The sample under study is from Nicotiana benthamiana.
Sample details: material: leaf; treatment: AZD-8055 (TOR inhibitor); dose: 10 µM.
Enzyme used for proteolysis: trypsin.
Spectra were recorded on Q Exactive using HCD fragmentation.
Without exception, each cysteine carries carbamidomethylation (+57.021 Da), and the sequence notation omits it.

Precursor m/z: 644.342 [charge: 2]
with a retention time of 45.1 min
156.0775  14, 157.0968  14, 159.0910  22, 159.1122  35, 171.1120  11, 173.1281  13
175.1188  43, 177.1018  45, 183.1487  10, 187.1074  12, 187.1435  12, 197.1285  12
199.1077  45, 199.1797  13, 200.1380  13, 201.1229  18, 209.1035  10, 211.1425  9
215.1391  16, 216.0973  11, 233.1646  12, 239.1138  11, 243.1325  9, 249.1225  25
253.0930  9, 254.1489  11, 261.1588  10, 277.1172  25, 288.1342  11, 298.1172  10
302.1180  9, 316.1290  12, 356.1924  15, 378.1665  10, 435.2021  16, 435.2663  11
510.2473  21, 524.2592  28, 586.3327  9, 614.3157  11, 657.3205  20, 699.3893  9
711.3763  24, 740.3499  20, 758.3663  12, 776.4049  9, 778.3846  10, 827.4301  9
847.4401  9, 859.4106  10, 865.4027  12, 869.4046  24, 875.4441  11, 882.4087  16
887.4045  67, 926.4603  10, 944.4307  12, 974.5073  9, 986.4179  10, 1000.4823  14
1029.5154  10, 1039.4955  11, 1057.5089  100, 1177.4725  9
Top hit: AHMGIFTELGVL (99%)
PTMs: none; Monoisotopic mass: 1286.6693 Da; Explained intensity: 31%; Residues whose order the peaks leave open: A1-H2, M3-I5, V11-L12
Fragment assignments:
156.0775  14 [?], 157.0968  14 [?], 159.0910  22 [?], 159.1122  35 [?], 171.1120  11 [?], 173.1281  13 [?]
175.1188  43 [?], 177.1018  45 [?], 183.1487  10 [?], 187.1074  12 [?], 187.1435  12 [?], 197.1285  12 [?]
199.1077  45 [?], 199.1797  13 [?], 200.1380  13 [?], 201.1229  18 [?], 209.1035  10 [b2], 211.1425  9 [?]
215.1391  16 [?], 216.0973  11 [?], 233.1646  12 [?], 239.1138  11 [?], 243.1325  9 [?], 249.1225  25 [?]
253.0930  9 [?], 254.1489  11 [?], 261.1588  10 [?], 277.1172  25 [?], 288.1342  11 [?], 298.1172  10 [?]
302.1180  9 [?], 316.1290  12 [?], 356.1924  15 [?], 378.1665  10 [internal-FTE], 435.2021  16 [b8-H2O 2+], 435.2663  11 [?]
510.2473  21 [b5], 524.2592  28 [?], 586.3327  9 [?], 614.3157  11 [?], 657.3205  20 [b6], 699.3893  9 [?]
711.3763  24 [?], 740.3499  20 [b7-H2O], 758.3663  12 [b7], 776.4049  9 [?], 778.3846  10 [?], 827.4301  9 [?]
847.4401  9 [?], 859.4106  10 [a8], 865.4027  12 [?], 869.4046  24 [b8-H2O], 875.4441  11 [?], 882.4087  16 [?]
887.4045  67 [b8], 926.4603  10 [?], 944.4307  12 [?], 974.5073  9 [?], 986.4179  10 [?], 1000.4823  14 [b9]
1029.5154  10 [a10], 1039.4955  11 [b10-H2O], 1057.5089  100 [b10], 1177.4725  9 [?]